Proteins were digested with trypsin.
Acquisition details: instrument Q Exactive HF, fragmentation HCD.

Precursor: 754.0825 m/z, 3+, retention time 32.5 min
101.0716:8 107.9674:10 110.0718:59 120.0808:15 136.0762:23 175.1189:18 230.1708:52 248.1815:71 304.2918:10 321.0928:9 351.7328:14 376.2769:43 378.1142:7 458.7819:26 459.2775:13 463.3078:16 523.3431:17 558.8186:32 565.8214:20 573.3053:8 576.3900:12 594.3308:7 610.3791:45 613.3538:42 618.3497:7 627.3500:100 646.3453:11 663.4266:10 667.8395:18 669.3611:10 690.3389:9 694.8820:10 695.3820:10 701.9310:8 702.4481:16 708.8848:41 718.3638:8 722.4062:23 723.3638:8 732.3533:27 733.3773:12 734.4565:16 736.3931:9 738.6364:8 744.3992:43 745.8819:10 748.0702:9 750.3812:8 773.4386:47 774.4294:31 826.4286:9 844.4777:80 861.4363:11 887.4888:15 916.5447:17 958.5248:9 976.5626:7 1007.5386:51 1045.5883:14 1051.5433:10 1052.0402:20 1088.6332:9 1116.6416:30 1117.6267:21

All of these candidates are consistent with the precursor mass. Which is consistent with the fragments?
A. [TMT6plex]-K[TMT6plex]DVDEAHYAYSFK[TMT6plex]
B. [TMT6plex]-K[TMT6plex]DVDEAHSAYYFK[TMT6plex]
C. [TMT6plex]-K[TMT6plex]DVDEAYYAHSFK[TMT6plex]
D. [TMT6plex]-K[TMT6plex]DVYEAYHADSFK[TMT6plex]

A ([TMT6plex]-K[TMT6plex]DVDEAHYAYSFK[TMT6plex]). Compare the matched b and y ions: 16 for A, 11 for B, 10 for C and 5 for D.

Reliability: 99%
Explained peaks: 376.2769 y1; 523.3431 y2; 610.3791 y3; 773.4386 y4; 844.4777 y5; 1007.5386 y6; 702.4481 b2; 351.7328 b2++; 916.5447 b4; 458.7819 b4++; 1045.5883 b5; 1116.6416 b6; 558.8186 b6++; 627.3500 b7++; 708.8848 b8++; 744.3992 b9++; 618.3497 b7-H2O++; 1088.6332 a6; 748.0702 precursor-H2O+++; 110.0718 immonium H; 120.0808 immonium F; 136.0762 immonium Y; 230.1708 tag ion